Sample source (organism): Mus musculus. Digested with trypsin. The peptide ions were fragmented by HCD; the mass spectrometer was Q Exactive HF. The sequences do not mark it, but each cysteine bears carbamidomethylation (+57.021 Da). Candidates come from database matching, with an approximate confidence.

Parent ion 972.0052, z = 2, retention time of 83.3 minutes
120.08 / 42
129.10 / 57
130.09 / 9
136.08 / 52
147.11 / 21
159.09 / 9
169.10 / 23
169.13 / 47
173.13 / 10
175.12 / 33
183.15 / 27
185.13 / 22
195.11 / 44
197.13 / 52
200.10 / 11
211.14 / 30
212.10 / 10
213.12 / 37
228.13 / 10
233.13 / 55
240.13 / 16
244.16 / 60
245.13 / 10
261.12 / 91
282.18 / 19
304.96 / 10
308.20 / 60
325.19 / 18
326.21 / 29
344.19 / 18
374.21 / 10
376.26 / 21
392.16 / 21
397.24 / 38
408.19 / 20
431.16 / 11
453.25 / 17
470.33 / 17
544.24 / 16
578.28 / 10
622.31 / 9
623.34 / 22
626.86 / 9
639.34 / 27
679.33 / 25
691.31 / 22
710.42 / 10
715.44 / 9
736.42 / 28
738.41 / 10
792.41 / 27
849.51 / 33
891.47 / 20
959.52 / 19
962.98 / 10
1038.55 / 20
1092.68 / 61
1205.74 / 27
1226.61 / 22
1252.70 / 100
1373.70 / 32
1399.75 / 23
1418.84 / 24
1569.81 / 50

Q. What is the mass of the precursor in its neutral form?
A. With 1.00728 as the proton mass, (m/z − 1.00728) × 2 = 1941.996 Da.

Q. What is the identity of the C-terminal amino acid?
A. It is lysine (K).

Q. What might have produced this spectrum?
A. YPLPVFSTFVLTGSSAEK (confidence 0.99)

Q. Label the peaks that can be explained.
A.
147.11  y1
578.28  y6
679.33  y7
792.41  y8
891.47  y9
1038.55  y10
1373.70  y13
1569.81  y15
261.12  b2
374.21  b3
129.10  y1-H2O
130.09  y1-NH3
453.25  b4-H2O
233.13  a2
308.20  internal PLP
344.19  internal PVF
120.08  imm F
136.08  imm Y

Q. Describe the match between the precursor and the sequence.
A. Referenced to the computed m/z of 972.0117, the error is -6.7 ppm.

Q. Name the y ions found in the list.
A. y1, y6, y7, y8, y9, y10, y13 and y15.

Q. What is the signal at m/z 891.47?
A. That peak, m/z 891.47, is y9: the last 9 residues (VLTGSSAEK), charge 1+.

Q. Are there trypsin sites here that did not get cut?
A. No missed cleavages.